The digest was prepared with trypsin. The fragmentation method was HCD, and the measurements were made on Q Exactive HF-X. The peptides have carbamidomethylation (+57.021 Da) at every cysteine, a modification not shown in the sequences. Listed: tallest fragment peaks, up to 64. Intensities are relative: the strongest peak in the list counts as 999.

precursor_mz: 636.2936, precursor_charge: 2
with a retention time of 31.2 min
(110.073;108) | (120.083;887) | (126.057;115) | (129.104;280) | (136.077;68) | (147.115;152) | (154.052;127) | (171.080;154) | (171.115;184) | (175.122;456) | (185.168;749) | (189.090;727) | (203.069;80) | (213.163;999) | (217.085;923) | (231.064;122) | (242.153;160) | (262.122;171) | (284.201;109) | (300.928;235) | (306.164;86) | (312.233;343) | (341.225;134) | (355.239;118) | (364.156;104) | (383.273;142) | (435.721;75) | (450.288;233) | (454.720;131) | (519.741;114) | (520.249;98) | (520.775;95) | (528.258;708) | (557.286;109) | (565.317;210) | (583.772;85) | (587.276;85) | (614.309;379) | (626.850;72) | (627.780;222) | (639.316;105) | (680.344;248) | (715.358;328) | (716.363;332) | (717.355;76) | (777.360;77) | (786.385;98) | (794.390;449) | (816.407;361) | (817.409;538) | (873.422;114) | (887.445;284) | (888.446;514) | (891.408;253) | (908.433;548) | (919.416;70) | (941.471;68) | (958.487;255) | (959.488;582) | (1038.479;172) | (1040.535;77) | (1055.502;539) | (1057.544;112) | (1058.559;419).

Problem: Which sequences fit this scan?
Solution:
1. SEFNNDDFKR, probability 0.99

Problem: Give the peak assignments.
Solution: [(120.083, "imm(F)"), (175.122, "y(1)"), (189.090, "a(2)"), (203.069, "int. DD-CO"), (217.085, "b(2)"), (231.064, "int. DD"), (262.122, "int. FN"), (364.156, "b(3)"), (450.288, "y(3)"), (454.720, "y(7)^2"), (519.741, "y(8)-NH3^2"), (528.258, "y(8)^2"), (565.317, "y(4)"), (583.772, "y(9)-H2O^2"), (627.780, "parent-NH3^2"), (680.344, "y(5)"), (777.360, "y(6)-NH3"), (794.390, "y(6)"), (891.408, "y(7)-NH3"), (908.433, "y(7)"), (1038.479, "y(8)-NH3"), (1055.502, "y(8)")]

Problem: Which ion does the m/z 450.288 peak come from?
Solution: m/z 450.288 is y(3): the last 3 residues (FKR), charge 1+.

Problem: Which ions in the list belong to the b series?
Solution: b2 and b3.

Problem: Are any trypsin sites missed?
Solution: Yes, 1: after K9.